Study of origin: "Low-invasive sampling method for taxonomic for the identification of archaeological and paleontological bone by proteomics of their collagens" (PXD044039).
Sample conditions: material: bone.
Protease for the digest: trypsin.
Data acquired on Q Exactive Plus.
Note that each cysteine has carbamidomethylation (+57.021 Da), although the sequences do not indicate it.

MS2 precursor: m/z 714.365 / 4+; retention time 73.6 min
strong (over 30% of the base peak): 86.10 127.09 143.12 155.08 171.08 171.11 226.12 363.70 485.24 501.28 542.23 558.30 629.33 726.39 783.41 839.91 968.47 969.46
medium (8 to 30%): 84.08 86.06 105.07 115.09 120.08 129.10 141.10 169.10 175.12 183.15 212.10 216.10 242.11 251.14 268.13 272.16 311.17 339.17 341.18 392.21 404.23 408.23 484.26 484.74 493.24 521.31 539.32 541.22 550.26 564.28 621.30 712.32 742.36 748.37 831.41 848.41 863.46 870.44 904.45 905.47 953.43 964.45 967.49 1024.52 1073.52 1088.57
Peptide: GITGPIGPPGPAGAPGDKGETGPSGPAGPTGAR isolated at M+3
Conf.: 45%
Alternatives: GLTGPIGPPGPAGAPGDKGETGPSGPAGPTGAR isolated at M+3 (prob. 45%)
The I/L forms fit the peaks equally well.
Precursor neutral mass: 2853.431 Da (M+3 peak)
Peak labels for the first candidate:
ion	m/z
Imm-K-NH3	84.08
Imm-L/I	86.10
int. GP-CO	127.09
int. PA-CO	141.10
a2	143.12
int. GP	155.08
int. PA	169.10
b2	171.11
y1	175.12
int. GPA	226.12
int. GPS	242.11
y5++	251.14
b3	272.16
b4-H2O	311.17
int. PSGP	339.17
y8++	363.70
y9++	392.21
y4	404.23
b5-H2O	408.23
y11++	484.26
y5	501.28
b6-H2O	521.31
b6	539.32
y6	558.30
y7	629.33
y8	726.39
y9	783.41
y10	870.44
b21-H2O++	905.47
y11	967.49
y12	1024.52